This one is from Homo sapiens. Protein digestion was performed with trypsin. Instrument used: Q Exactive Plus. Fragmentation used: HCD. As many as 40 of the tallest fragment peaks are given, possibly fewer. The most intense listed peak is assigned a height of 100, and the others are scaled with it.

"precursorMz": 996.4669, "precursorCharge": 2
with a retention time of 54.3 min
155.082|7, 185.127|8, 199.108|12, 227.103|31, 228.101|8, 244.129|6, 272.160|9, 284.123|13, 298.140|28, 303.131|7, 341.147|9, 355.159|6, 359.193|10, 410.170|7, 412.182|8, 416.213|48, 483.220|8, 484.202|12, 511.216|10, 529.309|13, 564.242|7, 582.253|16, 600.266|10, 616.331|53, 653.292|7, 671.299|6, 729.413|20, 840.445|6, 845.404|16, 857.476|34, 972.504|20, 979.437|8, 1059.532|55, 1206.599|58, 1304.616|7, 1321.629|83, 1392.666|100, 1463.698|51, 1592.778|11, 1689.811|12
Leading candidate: TSGGPEAADFSDQLSLGSSR[+10.0083]
Assignment confidence: secure
Also possible: none
Modified residues: a heavy SILAC label on R20
Cleavages seen: 14 of 19
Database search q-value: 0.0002
From protein: RNA polymerase II-associated protein 1 (RPAP1, Q9BWH6)
Protein positions: 1016-1035
Taxon: Homo sapiens
Precursor neutral mass: 1990.919 Da
Matched peaks:
185.127: y1
272.160: y2
359.193: y3
416.213: y4
616.331: y6
729.413: y7
857.476: y8
972.504: y9
1059.532: y10
1206.599: y11
1321.629: y12
1392.666: y13
1463.698: y14
1689.811: y16
845.404: y16^2+
303.131: b4
600.266: b7
671.299: b8
840.445: y8-17
1304.616: y12-17
228.101: b3-18
511.216: b6-18
582.253: b7-18
653.292: b8-18
155.082: int. GP
199.108: int. PE-28
227.103: int. PE
284.123: int. GPE
298.140: int. PEA
341.147: int. GGPE
355.159: int. GPEA
484.202: int. PEAAD